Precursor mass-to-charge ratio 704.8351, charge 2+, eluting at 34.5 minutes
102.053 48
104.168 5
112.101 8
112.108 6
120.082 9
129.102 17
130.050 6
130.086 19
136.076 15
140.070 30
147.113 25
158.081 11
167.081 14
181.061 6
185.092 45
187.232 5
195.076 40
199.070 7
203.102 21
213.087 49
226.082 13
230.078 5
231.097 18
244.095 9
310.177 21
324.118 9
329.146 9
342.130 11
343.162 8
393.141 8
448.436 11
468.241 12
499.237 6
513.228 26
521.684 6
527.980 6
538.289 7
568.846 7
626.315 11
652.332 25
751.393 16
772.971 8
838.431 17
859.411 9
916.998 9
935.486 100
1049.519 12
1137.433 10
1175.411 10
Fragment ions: {"147.11": "y1 +K", "310.18": "y2 +Y", "538.29": "y4 +DL", "652.33": "y5 +N", "751.39": "y6 +V", "838.43": "y7 +S", "935.49": "y8 +P", "468.24": "y8²⁺", "1049.52": "y9 +N", "231.10": "b2 +ET", "129.10": "y1-H2O", "130.09": "y1-NH3", "213.09": "b2-H2O", "342.13": "b3-H2O", "102.05": "a1", "203.10": "a2", "167.08": "internal PS-H2O", "185.09": "internal PS", "226.08": "internal EN-H2O", "230.08": "internal ND", "244.10": "internal EN", "329.15": "internal VND", "343.16": "internal NDL", "513.23": "internal PSVND", "626.32": "internal PSVNDL", "136.08": "immonium Y"}
Peptide matches:
  ETENPSVNDLYK: 0.99
Theoretical neutral mass: 1407.6518 Da
Error: +2.7 ppm
Explained intensity: 71%
Bond coverage: 9 of 11
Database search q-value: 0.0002
Residues the ladder does not order: E1-T2, D9-L10

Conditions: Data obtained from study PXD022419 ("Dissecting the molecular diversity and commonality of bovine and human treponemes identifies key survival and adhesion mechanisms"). Experimental condition: organism: Treponema pedis; material: cell pellet. Proteins were digested with trypsin. The instrument in this experiment was Q Exactive.